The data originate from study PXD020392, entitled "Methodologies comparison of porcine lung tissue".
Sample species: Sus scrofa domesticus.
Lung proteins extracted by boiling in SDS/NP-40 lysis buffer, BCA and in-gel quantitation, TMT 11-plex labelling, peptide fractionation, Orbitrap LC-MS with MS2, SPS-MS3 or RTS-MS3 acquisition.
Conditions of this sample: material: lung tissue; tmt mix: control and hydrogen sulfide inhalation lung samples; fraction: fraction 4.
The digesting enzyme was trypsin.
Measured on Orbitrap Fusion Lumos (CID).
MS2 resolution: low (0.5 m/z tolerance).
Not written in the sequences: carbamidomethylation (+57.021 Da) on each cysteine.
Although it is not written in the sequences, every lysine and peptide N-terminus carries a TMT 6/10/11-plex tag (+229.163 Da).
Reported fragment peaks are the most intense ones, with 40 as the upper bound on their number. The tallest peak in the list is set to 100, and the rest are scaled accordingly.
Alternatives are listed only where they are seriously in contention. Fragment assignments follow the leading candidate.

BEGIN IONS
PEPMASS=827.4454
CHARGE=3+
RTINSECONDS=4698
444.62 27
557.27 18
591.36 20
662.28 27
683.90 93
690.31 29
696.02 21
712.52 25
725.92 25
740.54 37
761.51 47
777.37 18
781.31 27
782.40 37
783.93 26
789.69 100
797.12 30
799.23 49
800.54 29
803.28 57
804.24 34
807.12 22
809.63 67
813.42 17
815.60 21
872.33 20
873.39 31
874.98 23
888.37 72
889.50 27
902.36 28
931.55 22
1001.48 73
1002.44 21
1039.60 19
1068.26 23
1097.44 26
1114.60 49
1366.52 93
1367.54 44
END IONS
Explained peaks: 803.28 y7, 902.36 y8 +V, 1366.52 y12, 683.90 y12(2+), 740.54 y13(2+) +L, 797.12 y14(2+) +L, 690.31 b4, 888.37 b6 +VV, 444.62 b6(2+), 1001.48 b7 +L, 1114.60 b8 +L, 789.69 b12(2+), 874.98 b14(2+) +VA, 931.55 b15(2+) +L, 1039.60 b17(2+) +SE, 712.52 b11-18(2+), 662.28 a4, 781.31 b12-18(2+) or b12-17(2+), 804.24 y7 isotope, 889.50 b6 isotope, 1002.44 b7 isotope, 1367.54 y12 isotope
Interpretation: ELSMVVLLPDDHVALSEVER 0.99
Mods: only the fixed ones | Formula: C106[13C]4H183N26[15N]O35S | Calculated mass: 2479.3195 Da | Precursor mass error: -2.1 ppm | Matched intensity: 65% | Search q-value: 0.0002 | Residues whose order the peaks leave open: E1-M4, P9-H12, S16-E17, V18-R20